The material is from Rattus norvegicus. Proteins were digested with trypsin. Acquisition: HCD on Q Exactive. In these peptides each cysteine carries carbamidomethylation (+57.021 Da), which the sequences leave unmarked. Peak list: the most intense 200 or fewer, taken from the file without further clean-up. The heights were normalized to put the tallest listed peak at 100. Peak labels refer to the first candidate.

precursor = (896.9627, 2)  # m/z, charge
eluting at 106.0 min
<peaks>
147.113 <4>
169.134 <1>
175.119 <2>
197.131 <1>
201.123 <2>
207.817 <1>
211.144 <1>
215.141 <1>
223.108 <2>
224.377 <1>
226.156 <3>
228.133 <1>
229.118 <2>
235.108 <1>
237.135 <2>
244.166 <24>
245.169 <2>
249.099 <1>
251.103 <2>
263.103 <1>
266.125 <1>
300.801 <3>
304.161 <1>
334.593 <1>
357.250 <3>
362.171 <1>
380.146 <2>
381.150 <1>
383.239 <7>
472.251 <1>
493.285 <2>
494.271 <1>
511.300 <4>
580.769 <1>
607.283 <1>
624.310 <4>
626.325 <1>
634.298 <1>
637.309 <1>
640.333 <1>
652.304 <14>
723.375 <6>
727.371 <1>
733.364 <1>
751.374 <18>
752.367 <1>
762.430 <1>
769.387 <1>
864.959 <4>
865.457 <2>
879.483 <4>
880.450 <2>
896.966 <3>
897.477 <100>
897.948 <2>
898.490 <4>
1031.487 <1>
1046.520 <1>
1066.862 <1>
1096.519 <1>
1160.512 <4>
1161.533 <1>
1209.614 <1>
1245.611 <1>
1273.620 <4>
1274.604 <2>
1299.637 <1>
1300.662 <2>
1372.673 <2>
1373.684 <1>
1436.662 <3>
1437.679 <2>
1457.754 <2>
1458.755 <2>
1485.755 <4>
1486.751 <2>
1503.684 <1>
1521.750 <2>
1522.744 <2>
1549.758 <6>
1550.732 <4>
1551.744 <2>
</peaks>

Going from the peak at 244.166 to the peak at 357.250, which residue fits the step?
The gap comes to 113.084. The residue that fits is leucine or isoleucine (L/I), residue mass 113.084.

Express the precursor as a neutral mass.
Neutral mass: 1791.911 Da; formula: (m/z − 1.00728) × 2.

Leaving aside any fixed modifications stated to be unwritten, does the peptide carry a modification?
Yes - oxidation on M7.

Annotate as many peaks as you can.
[(147.113, "y1+ +K"), (244.166, "y2+ +P"), (357.250, "y3+ +L"), (762.430, "y6+ +ELY"), (472.251, "b4+"), (1031.487, "b9+"), (1160.512, "b10+ +E"), (580.769, "b10++"), (1273.620, "b11+ +L"), (637.309, "b11++"), (1436.662, "b12+ +Y"), (1549.758, "b13+ +L"), (226.156, "y2-H2O+"), (1209.614, "b11-CH4SO+"), (1372.673, "b12-CH4SO+"), (1485.755, "b13-CH4SO+"), (1245.611, "a11+"), (864.959, "precursor-CH4SO++"), (896.966, "precursor++"), (245.169, "y2+ iso1"), (865.457, "precursor-CH4SO++ iso1"), (1373.684, "b12-CH4SO+ iso1"), (1486.751, "b13-CH4SO+ iso1")]

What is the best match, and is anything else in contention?
DSLRPSM(+15.99)IDELYLPK
Confidence: very strong